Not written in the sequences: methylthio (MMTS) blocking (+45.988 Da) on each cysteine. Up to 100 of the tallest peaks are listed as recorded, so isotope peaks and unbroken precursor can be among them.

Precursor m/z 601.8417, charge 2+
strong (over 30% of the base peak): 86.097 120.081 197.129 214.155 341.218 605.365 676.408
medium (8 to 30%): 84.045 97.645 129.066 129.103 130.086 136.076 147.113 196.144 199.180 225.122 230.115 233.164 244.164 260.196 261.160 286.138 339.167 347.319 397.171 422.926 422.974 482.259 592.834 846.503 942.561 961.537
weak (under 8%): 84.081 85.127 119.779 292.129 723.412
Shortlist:
#1 QIDGLAPTFLK, 99%
PTMs: none
Theoretical neutral mass: 1201.6707 Da
Precursor error: -1.5 ppm
Taxon: Diaphorina citri
Order not fixed by the main ion series: Q1-I2, G4-L5, P7-F9
Ion assignments:
y1: 147.113
y2: 260.196
y5: 605.365
y6: 676.408
y8: 846.503
y9: 961.537
y1-H2O: 129.103
y1-NH3: 130.086
b2-NH3: 225.122
b3-H2O: 339.167
b4-NH3: 397.171
a2: 214.155
parent-H2O^2+: 592.834
internal FL-CO: 233.164
internal FL: 261.160
internal IDG: 286.138
Imm-Q-NH3: 84.045
Imm-K-NH3: 84.081
Imm-L/I: 86.097
Imm-F: 120.081

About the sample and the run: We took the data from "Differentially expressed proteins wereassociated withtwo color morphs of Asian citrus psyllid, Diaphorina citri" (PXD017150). Species of origin: Diaphorina citri. The protease used was trypsin. Mass spectrometer: Q Exactive.